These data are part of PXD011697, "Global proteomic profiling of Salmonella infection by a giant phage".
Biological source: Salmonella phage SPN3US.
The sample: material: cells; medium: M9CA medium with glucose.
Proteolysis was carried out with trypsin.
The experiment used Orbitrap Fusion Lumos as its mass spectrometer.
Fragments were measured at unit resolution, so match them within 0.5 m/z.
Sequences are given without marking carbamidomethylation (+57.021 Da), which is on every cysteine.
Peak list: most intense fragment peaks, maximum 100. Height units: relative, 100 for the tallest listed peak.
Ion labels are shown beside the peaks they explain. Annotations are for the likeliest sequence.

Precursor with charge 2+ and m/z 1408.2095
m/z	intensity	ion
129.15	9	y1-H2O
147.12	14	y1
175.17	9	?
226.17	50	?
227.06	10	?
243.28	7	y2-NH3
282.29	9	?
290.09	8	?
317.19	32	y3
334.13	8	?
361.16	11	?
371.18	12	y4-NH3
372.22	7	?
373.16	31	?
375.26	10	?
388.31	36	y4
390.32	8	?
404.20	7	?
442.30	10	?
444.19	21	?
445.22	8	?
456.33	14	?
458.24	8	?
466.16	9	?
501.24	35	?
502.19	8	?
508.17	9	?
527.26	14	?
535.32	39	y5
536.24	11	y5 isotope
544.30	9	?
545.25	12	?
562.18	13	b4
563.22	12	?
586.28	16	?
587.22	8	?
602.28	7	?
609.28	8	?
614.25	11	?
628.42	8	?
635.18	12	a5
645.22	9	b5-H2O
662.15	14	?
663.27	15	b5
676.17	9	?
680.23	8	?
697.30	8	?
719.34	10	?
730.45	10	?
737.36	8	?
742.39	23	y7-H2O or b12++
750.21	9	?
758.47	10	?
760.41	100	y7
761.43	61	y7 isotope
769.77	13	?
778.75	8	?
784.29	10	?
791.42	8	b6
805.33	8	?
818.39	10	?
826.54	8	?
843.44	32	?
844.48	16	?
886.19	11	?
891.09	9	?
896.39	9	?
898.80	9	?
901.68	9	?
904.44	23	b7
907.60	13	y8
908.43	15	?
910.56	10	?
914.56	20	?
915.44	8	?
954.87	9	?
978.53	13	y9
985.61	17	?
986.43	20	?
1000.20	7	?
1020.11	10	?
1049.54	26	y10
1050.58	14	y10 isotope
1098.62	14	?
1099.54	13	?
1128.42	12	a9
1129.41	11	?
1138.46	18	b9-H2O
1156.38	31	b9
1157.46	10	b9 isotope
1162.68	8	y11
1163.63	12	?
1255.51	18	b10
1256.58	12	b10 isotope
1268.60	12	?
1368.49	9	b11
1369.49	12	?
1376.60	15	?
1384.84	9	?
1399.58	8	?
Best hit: EVDW(diox)TQLDHVIDAVIAAM(ox)PQFAGIK
Posterior probability: 85%
Competing matches: something unlisted, probability 15%
Modified residues: dioxidation on W4 and oxidation on M18 | Precursor mass error: +5.2 ppm | Bonds covered: 16 of 24 | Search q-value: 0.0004